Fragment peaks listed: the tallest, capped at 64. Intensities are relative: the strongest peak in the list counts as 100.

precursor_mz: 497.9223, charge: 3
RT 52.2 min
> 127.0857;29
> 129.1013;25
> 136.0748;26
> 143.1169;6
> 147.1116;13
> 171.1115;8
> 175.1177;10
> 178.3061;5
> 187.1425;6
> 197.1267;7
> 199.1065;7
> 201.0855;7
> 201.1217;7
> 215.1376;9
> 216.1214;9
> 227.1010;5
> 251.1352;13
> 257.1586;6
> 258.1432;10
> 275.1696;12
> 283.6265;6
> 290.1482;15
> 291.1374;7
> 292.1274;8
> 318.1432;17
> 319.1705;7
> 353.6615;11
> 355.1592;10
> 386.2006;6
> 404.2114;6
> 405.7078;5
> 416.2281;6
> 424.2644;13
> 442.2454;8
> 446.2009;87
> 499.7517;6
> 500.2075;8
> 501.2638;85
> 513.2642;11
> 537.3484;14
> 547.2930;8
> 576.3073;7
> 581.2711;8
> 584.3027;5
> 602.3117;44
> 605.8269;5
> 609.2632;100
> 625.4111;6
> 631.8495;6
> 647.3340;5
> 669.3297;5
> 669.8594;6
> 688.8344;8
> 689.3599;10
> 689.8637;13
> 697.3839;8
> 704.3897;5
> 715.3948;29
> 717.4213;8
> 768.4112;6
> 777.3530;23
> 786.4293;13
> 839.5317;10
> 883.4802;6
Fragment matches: b4 at 609.2632, b3 at 446.2009, y4 at 501.2638, y5 at 602.3117, y6 at 715.3948, a1 at 127.0857, immonium Y at 136.0748, y1-H2O at 129.1013, b6 at 777.3530, b2 at 318.1432, a2 at 290.1482, y7 at 786.4293, y1 at 147.1116, y4++ at 251.1352, y2 at 275.1696, PEQ internal at 355.1592, y2-NH3 at 258.1432, LT internal at 215.1376, YQ internal at 292.1274, y6-H2O at 697.3839, a4 at 581.2711, TP-CO internal at 171.1115, y8++ at 442.2454, LT-H2O internal at 197.1267, TP internal at 199.1065, LT-CO internal at 187.1425, y3 at 404.2114, y8 at 883.4802, y3-H2O at 386.2006, y2-H2O at 257.1586, y11++ at 669.3297, PE internal at 227.1010, y5-H2O at 584.3027
Peptide: [Carbamidomethyl]-PYQYPALTPEQK
Probability correct: 90%
Elemental formula: C69H102N16O21
Calculated mass: 1490.7405 Da
Error: +3.0 ppm
Bond coverage: 11 of 11
From protein: Fructose-bisphosphate aldolase A (ALDOA, P04075)
Protein positions: 2-13
Residues the ladder does not order: none

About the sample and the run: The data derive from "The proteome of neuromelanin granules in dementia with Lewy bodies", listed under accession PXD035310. The sample is from Homo sapiens. Digestion of the proteins employed trypsin. The instrument was Orbitrap Fusion Lumos, and the fragmentation method was HCD.